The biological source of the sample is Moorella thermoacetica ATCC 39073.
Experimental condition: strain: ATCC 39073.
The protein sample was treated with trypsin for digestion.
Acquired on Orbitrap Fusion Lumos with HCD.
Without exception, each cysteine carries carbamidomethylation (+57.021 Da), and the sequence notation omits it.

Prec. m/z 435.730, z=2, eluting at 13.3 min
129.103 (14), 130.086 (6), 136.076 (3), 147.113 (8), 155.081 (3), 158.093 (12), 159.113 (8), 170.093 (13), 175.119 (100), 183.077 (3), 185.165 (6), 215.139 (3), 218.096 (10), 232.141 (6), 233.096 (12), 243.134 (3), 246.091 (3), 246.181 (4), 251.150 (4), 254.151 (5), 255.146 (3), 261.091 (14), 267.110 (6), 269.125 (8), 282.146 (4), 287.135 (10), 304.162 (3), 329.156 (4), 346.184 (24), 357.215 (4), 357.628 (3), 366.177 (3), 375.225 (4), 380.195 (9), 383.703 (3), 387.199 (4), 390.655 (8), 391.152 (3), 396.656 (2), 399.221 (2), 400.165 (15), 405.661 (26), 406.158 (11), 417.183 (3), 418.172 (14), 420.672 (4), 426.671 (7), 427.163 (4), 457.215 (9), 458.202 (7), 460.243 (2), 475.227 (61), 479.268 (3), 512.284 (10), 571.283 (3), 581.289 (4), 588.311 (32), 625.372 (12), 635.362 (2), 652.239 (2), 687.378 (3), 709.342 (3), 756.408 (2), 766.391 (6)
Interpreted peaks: 147.113 [y1] | 246.181 [y2] | 375.225 [y3] | 512.284 [y4] | 625.372 [y5] | 756.408 [y6] | 246.091 [b2] | 129.103 [y1-H2O] | 130.086 [y1-NH3] | 357.215 [y3-H2O] | 218.096 [a2]
Shortlist:
1. NMLHEVK (prob. 0.90)
Chemical formula: C37H63N11O11S; Order taken from the database: none